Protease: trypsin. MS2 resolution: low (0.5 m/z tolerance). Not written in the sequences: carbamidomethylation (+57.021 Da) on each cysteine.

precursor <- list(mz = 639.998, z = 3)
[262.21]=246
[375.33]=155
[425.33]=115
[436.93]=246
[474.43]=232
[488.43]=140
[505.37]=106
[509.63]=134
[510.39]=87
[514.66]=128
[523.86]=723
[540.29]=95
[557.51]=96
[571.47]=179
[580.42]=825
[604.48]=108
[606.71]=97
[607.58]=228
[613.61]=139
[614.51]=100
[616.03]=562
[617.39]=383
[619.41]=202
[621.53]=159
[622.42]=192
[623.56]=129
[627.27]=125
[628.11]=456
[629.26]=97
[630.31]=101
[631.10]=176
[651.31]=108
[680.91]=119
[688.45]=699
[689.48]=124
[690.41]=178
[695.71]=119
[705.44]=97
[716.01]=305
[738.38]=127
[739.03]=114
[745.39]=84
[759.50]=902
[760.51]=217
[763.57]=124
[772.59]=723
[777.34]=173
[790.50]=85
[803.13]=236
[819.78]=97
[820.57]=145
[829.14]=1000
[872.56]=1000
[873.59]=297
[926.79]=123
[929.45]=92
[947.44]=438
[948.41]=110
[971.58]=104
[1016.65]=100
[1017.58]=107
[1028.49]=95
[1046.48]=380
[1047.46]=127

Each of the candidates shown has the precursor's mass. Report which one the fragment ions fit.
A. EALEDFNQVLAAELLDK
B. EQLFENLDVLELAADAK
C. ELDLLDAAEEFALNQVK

Chosen: A (EALEDFNQVLAAELLDK).

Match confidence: very high, 99%
Explained peaks:
y2: 262.21
y3: 375.33
y4: 488.43
y5: 617.39
y6: 688.45
y7: 759.50
y8: 872.56
y8++: 436.93
y9: 971.58
y11++: 607.58
y12++: 680.91
y13++: 738.38
y14++: 803.13
b6: 705.44
b8: 947.44
b8++: 474.43
b9: 1046.48
b9++: 523.86
b10++: 580.42
b11++: 616.03
b12++: 651.31
b13++: 716.01
b14++: 772.59
b15++: 829.14
b5-H2O: 540.29
b8-H2O: 929.45
b9-H2O: 1028.49
b10-H2O++: 571.47
b14-H2O++: 763.57
y6 iso1: 689.48
y7 iso1: 760.51
y8 iso1: 873.59
b8 iso1: 948.41
b9 iso1: 1047.46